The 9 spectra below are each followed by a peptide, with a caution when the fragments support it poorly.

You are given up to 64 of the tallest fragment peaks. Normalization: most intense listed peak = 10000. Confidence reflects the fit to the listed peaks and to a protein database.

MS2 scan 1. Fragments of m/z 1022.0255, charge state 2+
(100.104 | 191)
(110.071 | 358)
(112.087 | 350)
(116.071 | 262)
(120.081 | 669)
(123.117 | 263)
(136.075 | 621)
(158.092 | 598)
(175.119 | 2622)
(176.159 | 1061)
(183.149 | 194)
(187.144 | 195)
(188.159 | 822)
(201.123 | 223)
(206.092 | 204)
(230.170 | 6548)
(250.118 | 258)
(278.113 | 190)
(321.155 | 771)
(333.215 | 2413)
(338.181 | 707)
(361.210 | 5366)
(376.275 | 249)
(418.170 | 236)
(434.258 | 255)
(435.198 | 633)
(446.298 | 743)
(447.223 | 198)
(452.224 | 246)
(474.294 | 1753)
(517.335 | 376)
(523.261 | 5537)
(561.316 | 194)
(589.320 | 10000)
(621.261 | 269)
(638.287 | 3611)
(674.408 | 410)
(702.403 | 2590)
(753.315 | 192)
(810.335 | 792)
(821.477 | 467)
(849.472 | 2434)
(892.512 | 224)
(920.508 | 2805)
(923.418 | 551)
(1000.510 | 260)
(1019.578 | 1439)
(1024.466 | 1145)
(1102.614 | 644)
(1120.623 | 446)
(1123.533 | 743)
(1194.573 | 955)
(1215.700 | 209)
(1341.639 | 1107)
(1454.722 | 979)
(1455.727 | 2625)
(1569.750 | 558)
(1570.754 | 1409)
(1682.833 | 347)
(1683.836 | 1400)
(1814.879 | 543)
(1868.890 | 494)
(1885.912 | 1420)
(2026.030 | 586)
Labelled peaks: imm. R-NH3 = 112.09; imm. F = 120.08; imm. Y = 136.08; y1-NH3 = 158.09; y1 = 175.12; internal VT = 201.12; whole tag = 230.17; internal NY-CO = 250.12; internal NY = 278.11; y2-NH3 = 321.16; a1 = 333.22; y2 = 338.18; b1 = 361.21; y3-NH3 = 435.20; a2 = 446.30; internal DIFA = 447.22; y3 = 452.22; b2 = 474.29; y4 = 523.26; b3 = 589.32; y5-NH3 = 621.26; y5 = 638.29; a4 = 674.41; b4 = 702.40; y6 = 753.32; y7 = 810.34; a5 = 821.48; b5 = 849.47; a6 = 892.51; b6 = 920.51; y8 = 923.42; b7 = 1019.58; y9 = 1024.47; b8-H2O = 1102.61; b8 = 1120.62; y10 = 1123.53; y11 = 1194.57; b9-H2O = 1215.70; y12 = 1341.64; y13 = 1454.72; y14 = 1569.75; y15 = 1682.83
Peptide matches:
1. [TMT6plex]-MIDIFAVTIGDDANYR [0.99]
Modified residues: a TMT 6/10/11-plex tag on the N-terminus
Protein: Uncharacterized protein (NEMVEDRAFT_v1g207295, A7S5X4)
Organism: Nematostella vectensis
Peptide ends: one end was not made by the enzyme
Order taken from the database: none

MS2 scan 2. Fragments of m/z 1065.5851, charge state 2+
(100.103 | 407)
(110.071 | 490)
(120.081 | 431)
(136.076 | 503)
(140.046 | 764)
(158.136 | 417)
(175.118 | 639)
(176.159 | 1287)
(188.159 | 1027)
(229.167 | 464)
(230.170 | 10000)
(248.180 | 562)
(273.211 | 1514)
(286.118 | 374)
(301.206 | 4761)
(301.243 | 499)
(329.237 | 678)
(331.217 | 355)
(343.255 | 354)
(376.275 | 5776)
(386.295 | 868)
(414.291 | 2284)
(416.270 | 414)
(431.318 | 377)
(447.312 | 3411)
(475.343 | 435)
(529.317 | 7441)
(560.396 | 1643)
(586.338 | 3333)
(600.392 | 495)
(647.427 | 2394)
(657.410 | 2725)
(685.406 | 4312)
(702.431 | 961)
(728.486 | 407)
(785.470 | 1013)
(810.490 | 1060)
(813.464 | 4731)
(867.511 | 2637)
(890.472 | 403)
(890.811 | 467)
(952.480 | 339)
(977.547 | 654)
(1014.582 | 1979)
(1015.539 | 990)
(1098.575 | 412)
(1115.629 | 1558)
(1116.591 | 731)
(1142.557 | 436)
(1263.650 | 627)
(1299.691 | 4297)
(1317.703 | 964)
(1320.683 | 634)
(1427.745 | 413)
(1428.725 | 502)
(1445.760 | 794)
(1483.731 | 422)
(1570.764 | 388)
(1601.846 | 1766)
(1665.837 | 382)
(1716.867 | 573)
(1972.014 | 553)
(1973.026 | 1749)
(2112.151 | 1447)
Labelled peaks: imm. F = 120.08; imm. Y = 136.08; whole tag = 230.17; a1 = 273.21; b1 = 301.21; y1 = 376.28; a2 = 386.30; b2 = 414.29; y2 = 447.31; b3 = 529.32; y3 = 560.40; b4 = 586.34; y4 = 647.43; a5 = 657.41; b5 = 685.41; a6 = 785.47; y5 = 810.49; b6 = 813.46; y6 = 867.51; y7 = 1014.58; b7 = 1015.54; b8-H2O = 1098.58; y8 = 1115.63; b8 = 1116.59; b9 = 1263.65; y9-H2O = 1299.69; y9 = 1317.70; b10 = 1320.68; y10-H2O = 1427.75; y10-NH3 = 1428.73; y10 = 1445.76; b11 = 1483.73; b12 = 1570.76; y12 = 1601.85; b13-H2O = 1665.84; y13 = 1716.87
Peptide matches:
1. [TMT6plex]-AIDGVQW[Oxidation]TFGYSLAK[TMT6plex] [0.90]
Modified residues: a TMT 6/10/11-plex tag on the N-terminus, oxidation on W7 and a TMT 6/10/11-plex tag on K15
Protein: VWFA domain-containing protein (NEMVEDRAFT_v1g207953, A7S7E3)
Organism: Nematostella vectensis
Order taken from the database: none

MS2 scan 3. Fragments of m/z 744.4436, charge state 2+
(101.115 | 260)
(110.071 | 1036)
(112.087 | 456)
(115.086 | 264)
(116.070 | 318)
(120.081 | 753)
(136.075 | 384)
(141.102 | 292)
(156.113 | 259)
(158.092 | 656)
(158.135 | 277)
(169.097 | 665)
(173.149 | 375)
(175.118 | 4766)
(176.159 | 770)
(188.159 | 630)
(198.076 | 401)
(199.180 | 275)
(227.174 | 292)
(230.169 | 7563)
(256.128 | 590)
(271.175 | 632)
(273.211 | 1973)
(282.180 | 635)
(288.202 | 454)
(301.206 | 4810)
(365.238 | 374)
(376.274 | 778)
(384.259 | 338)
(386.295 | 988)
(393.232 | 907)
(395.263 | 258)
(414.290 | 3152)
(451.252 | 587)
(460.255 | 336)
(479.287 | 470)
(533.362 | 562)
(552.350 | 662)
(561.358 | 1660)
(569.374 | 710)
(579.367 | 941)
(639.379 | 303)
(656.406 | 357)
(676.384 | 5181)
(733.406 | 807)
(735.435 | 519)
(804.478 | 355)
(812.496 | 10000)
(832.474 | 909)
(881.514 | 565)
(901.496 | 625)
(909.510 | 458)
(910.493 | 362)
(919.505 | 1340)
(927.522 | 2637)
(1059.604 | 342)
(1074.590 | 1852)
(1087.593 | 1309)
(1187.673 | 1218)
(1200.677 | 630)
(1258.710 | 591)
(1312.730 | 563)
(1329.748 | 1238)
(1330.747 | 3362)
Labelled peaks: imm. R-NH3 = 112.09; imm. F = 120.08; internal PA-CO = 141.10; y1-NH3 = 158.09; internal PA = 169.10; y1 = 175.12; internal LL-CO = 199.18; internal LL = 227.17; whole tag = 230.17; internal SPA = 256.13; y2-NH3 = 271.18; a1 = 273.21; internal PAL = 282.18; y2 = 288.20; b1 = 301.21; y3-NH3 = 384.26; a2 = 386.30; internal PALL = 395.26; b2 = 414.29; a3 = 533.36; y5-NH3 = 552.35; b3 = 561.36; y5 = 569.37; y6-NH3 = 639.38; y6 = 656.41; b4 = 676.38; b5 = 733.41; prec-H2O^2 = 735.44; a6 = 804.48; y8 = 812.50; b6 = 832.47; b7-H2O = 901.50; y9-H2O = 909.51; y9-NH3 = 910.49; b7 = 919.51; y9 = 927.52; a9 = 1059.60; y10 = 1074.59; b9 = 1087.59; y11 = 1187.67; b10 = 1200.68
Peptide matches:
1. [TMT6plex]-ALFN[Deamidated]GVSPALLR [0.99]
Modified residues: a TMT 6/10/11-plex tag on the N-terminus and deamidation on N4
Order taken from the database: P8-A9

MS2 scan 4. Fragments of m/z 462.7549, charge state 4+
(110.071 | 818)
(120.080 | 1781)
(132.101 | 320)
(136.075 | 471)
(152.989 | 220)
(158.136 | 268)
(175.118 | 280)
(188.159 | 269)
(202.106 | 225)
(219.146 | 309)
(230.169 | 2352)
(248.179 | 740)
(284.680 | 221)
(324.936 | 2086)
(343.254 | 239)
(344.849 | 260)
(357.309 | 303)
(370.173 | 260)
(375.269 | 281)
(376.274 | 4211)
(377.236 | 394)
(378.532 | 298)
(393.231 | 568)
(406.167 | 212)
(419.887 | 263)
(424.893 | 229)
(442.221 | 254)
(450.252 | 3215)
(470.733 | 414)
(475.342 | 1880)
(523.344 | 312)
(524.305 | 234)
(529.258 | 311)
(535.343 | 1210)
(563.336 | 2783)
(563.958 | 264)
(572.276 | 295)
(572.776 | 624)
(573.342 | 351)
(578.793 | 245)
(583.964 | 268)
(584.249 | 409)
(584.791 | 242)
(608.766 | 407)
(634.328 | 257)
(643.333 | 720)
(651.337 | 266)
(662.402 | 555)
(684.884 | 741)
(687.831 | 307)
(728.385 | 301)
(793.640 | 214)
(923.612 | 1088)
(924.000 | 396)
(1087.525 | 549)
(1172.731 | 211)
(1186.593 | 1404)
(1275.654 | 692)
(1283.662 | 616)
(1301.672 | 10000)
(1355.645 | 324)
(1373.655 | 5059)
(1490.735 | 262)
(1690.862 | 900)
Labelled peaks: imm. F = 120.08; imm. Y = 136.08; whole tag = 230.17; y1 = 376.27; b1 = 393.23; y6^2 = 442.22; b2 = 450.25; y7^2 = 470.73; y2 = 475.34; a3 = 535.34; b3 = 563.34; y9-H2O^2 = 584.79; y10-H2O^2 = 634.33; y10^2 = 643.33; b4 = 662.40; y12^2 = 728.39; y8 = 1087.53; y9 = 1186.59; b11-H2O = 1355.65; b11 = 1373.66
Peptide matches:
1. [TMT6plex]-YGLVVFGSAPDVK[TMT6plex] and a calcium ion in place of two protons (+37.947 Da), position not fixed by the fragments [0.90]
Protein: VWFA domain-containing protein (NEMVEDRAFT_v1g207953, A7S7E3)
Organism: Nematostella vectensis

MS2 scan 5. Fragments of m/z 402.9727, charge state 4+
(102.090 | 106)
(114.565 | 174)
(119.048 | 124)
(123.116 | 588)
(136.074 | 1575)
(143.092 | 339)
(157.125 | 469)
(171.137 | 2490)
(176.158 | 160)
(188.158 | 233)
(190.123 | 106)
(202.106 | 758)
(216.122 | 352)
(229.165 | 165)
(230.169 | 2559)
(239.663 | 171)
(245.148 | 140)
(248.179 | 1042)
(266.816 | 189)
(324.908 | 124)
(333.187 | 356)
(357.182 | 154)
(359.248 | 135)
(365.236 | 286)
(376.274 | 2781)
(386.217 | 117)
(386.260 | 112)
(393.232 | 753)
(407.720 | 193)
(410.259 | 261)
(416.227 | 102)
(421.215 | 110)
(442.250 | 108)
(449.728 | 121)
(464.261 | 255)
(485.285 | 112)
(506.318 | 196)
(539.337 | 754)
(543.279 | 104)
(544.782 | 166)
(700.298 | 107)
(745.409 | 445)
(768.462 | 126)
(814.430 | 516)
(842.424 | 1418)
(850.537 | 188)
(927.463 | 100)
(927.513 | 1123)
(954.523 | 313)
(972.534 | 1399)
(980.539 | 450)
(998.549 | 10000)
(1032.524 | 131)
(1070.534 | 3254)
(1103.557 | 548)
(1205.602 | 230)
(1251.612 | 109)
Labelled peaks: imm. Y = 136.07; whole tag = 230.17; y1-NH3 = 359.25; a1 = 365.24; y1 = 376.27; b1 = 393.23; b2 = 506.32; y2 = 539.34; y7-H2O^2 = 543.28; y6 = 1032.52; b7 = 1070.53; y7 = 1103.56
Peptide matches:
1. [TMT6plex]-YIALNLDYK[TMT6plex], carrying a calcium ion in place of two protons (+37.947 Da) at an undetermined site [0.90]
Protein: ADF-H domain-containing protein (NEMVEDRAFT_v1g236923, A7S4X7)
Organism: Nematostella vectensis

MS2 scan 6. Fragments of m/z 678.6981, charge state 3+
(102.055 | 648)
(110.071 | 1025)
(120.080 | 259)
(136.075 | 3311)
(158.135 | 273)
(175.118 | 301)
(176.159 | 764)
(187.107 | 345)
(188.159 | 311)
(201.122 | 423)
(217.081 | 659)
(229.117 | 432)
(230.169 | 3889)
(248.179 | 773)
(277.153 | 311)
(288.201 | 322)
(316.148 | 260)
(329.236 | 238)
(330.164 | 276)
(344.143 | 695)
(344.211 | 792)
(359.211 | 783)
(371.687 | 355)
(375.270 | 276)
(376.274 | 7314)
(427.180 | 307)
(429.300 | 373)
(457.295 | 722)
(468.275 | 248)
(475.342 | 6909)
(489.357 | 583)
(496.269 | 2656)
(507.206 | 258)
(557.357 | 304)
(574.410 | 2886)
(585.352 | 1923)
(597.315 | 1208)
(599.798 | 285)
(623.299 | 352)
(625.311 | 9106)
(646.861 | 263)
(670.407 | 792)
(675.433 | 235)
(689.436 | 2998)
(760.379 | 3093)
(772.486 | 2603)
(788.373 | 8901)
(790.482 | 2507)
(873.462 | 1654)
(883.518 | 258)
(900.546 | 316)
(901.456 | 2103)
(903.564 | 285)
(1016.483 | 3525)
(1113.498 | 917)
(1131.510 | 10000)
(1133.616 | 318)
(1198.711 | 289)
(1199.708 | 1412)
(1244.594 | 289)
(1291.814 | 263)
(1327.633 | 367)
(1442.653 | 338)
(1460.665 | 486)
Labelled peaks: imm. E = 102.06; imm. H = 110.07; imm. Y = 136.08; internal ID-CO = 201.12; internal TD = 217.08; internal ID = 229.12; whole tag = 230.17; internal YI = 277.15; internal TDV = 316.15; internal N[Deamidated]LT = 330.16; internal IDN[Deamidated] = 344.14; b1 = 359.21; y1 = 376.27; a2 = 468.28; y2 = 475.34; b2 = 496.27; internal YIDN[Deamidated] = 507.21; y3 = 574.41; a3 = 597.32; b3 = 625.31; y4 = 689.44; a4 = 760.38; b4 = 788.37; y5 = 790.48; a5 = 873.46; b5 = 901.46; y6 = 903.56; b6 = 1016.48; b7-H2O = 1113.50; b7 = 1131.51; y8 = 1133.62; b8 = 1244.59; b9-H2O = 1327.63; b10-H2O = 1442.65; b10 = 1460.67
Peptide matches:
1. [TMT6plex]-EHEYIDN[Deamidated]LTDVVK[TMT6plex] [0.99]
Modified residues: a TMT 6/10/11-plex tag on the N-terminus, deamidation on N7 and a TMT 6/10/11-plex tag on K13
Order taken from the database: none

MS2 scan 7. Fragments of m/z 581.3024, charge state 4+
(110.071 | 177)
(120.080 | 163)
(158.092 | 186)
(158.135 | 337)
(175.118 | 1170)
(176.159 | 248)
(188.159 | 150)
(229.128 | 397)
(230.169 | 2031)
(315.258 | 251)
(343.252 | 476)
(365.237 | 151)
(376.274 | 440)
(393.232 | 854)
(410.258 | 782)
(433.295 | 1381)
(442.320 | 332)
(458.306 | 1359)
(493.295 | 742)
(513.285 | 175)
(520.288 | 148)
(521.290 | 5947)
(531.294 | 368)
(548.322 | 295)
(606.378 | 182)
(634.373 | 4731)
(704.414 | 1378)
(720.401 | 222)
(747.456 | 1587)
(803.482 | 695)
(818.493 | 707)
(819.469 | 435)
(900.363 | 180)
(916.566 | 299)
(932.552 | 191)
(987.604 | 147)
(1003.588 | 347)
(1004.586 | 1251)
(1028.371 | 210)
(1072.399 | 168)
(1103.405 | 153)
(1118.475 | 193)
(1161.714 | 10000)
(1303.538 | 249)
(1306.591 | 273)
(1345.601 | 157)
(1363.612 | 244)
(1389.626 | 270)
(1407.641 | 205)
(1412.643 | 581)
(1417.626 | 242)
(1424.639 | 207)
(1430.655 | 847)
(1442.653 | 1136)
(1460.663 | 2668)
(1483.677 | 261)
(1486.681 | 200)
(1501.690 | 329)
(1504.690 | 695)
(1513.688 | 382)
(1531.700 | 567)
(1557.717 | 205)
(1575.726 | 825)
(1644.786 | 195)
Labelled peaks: imm. F = 120.08; whole tag = 230.17; a1 = 365.24; y1 = 376.27; b1 = 393.23; y2 = 433.30; a2 = 493.30; b2 = 521.29; a3 = 606.38; b3 = 634.37; b4 = 747.46; b5 = 818.49; y8-H2O = 1118.48; y10 = 1306.59; y11-H2O = 1389.63; y11 = 1407.64; y12-H2O = 1486.68; y12 = 1504.69; y13-H2O = 1557.72; y13 = 1575.73
Peptide matches:
1. [TMT6plex]-YQILAPTAVSGQFMDGK[TMT6plex] with a calcium ion in place of two protons (+37.947 Da); the site is not settled [0.90]
Protein: Myosin motor domain-containing protein (NEMVEDRAFT_v1g60683, A7RUF8)
Organism: Nematostella vectensis

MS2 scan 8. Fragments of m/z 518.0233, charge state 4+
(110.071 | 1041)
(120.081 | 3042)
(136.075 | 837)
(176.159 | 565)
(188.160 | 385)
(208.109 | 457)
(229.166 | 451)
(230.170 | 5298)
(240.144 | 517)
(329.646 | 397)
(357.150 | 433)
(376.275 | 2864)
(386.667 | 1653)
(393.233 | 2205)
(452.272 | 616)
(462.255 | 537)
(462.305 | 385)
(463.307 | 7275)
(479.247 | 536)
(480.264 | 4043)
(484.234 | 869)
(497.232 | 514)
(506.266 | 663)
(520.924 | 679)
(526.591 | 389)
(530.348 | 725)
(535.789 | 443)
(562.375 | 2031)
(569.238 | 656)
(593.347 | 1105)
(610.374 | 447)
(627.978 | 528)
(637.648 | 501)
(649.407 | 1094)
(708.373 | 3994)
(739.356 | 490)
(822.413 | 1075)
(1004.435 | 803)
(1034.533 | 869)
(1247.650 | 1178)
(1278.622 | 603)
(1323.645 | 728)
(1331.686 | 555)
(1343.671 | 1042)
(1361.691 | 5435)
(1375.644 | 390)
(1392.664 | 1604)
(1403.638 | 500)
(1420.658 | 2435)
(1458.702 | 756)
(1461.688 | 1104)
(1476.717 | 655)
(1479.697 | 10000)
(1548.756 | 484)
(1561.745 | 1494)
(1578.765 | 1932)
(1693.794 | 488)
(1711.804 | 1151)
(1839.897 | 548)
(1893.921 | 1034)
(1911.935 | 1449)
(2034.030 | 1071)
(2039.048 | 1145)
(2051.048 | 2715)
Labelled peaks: no assignments
Peptide matches: unknown

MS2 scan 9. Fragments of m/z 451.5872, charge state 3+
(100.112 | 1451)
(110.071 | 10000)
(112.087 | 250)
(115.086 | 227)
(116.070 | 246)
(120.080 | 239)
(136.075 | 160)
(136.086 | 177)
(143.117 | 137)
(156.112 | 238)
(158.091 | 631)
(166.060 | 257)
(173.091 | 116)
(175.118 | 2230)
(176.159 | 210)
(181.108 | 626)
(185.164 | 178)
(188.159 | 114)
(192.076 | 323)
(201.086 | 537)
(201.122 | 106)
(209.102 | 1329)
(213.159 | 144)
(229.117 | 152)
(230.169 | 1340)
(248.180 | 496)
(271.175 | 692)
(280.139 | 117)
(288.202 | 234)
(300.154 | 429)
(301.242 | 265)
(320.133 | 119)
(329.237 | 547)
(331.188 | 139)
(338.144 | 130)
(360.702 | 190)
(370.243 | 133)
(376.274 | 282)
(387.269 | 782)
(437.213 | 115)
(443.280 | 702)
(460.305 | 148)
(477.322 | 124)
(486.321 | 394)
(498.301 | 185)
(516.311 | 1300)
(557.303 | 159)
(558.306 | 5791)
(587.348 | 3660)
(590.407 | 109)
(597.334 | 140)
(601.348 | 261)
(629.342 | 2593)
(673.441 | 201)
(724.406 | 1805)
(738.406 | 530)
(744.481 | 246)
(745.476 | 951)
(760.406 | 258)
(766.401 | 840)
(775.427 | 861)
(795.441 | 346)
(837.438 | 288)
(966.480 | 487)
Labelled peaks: imm. H = 110.07; imm. R-NH3 = 112.09; y1-NH3 = 158.09; internal AQ[Deamidated]-CO = 173.09; y1 = 175.12; internal AH-CO = 181.11; internal VL-CO = 185.16; internal AQ[Deamidated] = 201.09; internal Q[Deamidated]V-CO = 201.12; internal AH = 209.10; internal VL = 213.16; internal Q[Deamidated]V = 229.12; whole tag = 230.17; y2-NH3 = 271.18; internal AHA = 280.14; y2 = 288.20; internal AQ[Deamidated]V = 300.15; a1 = 301.24; b1 = 329.24; internal HAQ[Deamidated] = 338.14; y3-NH3 = 370.24; y3 = 387.27; internal HAQ[Deamidated]V = 437.21; b2 = 443.28; y4-H2O = 498.30; y4 = 516.31; b3 = 558.31; y5 = 587.35; a4 = 601.35; b4 = 629.34; y6 = 724.41; a5 = 738.41; b5 = 766.40; y7 = 795.44; b6 = 837.44; b7 = 966.48
Peptide matches:
1. [TMT6plex]-VNDAHAQ[Deamidated]VLR [0.99]
Modified residues: a TMT 6/10/11-plex tag on the N-terminus and deamidation on Q7
Protein: Peptidase S1 domain-containing protein (NEMVEDRAFT_v1g199428, A7RMT5)
Organism: Nematostella vectensis
Order taken from the database: none

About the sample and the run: The origin of the sample is Nematostella vectensis. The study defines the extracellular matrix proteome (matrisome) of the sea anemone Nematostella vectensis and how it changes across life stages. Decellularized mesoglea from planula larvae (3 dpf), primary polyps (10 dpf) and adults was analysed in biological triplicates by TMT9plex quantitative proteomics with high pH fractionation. The peptides result from digestion with trypsin. The data come from Q Exactive.